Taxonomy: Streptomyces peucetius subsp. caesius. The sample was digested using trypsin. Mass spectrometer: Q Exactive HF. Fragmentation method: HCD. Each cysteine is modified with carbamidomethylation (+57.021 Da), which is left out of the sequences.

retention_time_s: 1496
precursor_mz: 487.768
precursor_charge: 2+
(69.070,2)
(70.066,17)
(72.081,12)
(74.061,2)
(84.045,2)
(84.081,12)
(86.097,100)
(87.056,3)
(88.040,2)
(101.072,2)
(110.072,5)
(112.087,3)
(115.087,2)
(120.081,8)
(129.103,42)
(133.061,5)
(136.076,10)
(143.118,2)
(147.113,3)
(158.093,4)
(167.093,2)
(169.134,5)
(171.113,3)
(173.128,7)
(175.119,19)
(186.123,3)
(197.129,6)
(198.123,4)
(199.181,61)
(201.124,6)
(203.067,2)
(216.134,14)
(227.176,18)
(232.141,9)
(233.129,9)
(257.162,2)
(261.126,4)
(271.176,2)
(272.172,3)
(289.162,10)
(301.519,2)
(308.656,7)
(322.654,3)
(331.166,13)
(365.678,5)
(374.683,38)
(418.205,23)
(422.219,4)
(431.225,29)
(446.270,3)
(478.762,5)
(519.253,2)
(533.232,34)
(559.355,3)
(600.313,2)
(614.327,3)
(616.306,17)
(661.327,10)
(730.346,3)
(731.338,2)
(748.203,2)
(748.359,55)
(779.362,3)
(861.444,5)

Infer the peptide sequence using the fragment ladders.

The precursor has m/z 487.768 and charge 2+, which gives a neutral mass of 973.521 Da.

y series | from C-terminus | start H2O + H+ (19.018):
y1 175.119: +156.101 = R
y2 232.141: +57.022 = G
y3 289.162: +57.021 = G
y4 418.205: +129.043 = E
y5 533.232: +115.027 = D
y6 661.327: +128.095 = K
y7 748.359: +87.032 = S
y8 861.444: +113.085 = L/I
From the final y ion to the full peptide (MH+): 113.08 = L/I

We match the spectrum to ILSKDEGGR, calculated mass 973.519 Da. Telling L from I takes more than these masses.

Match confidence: 0.99
Ion assignments: 175.119 y1; 232.141 y2; 289.162 y3; 418.205 y4; 533.232 y5; 661.327 y6; 331.166 y6(2+); 748.359 y7; 374.683 y7(2+); 861.444 y8; 431.225 y8(2+); 227.176 b2; 158.093 y1-NH3; 322.654 y6-NH3(2+); 730.346 y7-H2O; 731.338 y7-NH3; 365.678 y7-H2O(2+); 422.219 y8-H2O(2+); 199.181 a2; 478.762 parent-H2O(2+); 173.128 internal LS-CO; 198.123 internal SK-H2O; 201.124 internal LS; 216.134 internal SK; 84.045 imm E-H2O; 84.081 imm K-NH3; 86.097 imm L/I; 88.040 imm D; 112.087 imm R-NH3